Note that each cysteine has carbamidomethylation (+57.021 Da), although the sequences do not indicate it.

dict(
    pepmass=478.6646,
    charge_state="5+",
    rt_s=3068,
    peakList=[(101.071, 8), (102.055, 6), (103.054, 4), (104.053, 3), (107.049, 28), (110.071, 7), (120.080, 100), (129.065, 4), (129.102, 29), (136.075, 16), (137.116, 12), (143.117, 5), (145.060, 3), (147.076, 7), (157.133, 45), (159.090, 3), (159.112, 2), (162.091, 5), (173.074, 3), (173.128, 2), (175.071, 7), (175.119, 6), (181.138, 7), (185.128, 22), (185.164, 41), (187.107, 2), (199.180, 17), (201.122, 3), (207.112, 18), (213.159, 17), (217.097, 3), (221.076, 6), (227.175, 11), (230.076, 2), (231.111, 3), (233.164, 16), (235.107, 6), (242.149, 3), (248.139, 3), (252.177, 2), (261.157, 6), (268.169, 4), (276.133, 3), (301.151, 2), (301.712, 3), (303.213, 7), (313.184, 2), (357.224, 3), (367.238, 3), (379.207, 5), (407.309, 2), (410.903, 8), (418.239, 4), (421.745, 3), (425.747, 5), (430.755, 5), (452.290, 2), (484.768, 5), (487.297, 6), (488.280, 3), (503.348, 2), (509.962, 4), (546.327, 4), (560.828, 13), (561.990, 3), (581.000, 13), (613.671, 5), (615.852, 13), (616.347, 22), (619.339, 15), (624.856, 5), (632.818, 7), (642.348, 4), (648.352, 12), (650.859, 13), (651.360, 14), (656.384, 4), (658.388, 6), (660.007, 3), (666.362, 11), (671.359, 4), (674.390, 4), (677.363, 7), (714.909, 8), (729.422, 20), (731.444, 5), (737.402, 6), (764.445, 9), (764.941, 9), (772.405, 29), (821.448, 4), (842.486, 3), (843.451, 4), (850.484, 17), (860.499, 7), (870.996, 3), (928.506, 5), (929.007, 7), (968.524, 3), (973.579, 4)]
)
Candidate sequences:
- VLFSSN[Deamidated]GGVVKGFKFFQKDRK 0.99
Modified residues: deamidation on N6
Formula: C112H173N29O29
Cleavages seen: 14 of 20
Taxon: Homo sapiens
Precursor neutral mass: 2388.287 Da
Order taken from the database: V1-L2, G8-V9, G12-K14, R20-K21
Explained peaks: 101.07 immonium Q, 120.08 immonium F, 129.10 y_1-18, 185.16 a_2, 213.16 b_2, 230.08 internal-N[Deamidated]GG, 303.21 y_2, 313.18 internal-GGVV, 418.24 y_3, 484.77 y_7(2+), 509.96 y_12(3+), 546.33 y_4, 561.99 y_14(3+), 581.00 y_15(3+), 619.34 y_16(3+), 642.35 y_10-17(2+), 648.35 y_17(3+), 650.86 y_10(2+), 651.36 y_10(2+) isotope, 656.38 y_5-18, 674.39 y_5, 677.36 y_18(3+), 714.91 y_11(2+), 764.45 y_12(2+), 764.94 y_12(2+) isotope, 842.49 y_14(2+), 871.00 y_15(2+), 928.51 y_16(2+), 929.01 y_16(2+) isotope, 968.52 y_7

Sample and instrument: Sample organism: Homo sapiens. Conditions of this sample: material: cell lysate; method: SILAC, Q Exactive; silac pair: MCF-10A vs MCF-7. Protein cleavage by trypsin. Fragmentation mode: HCD.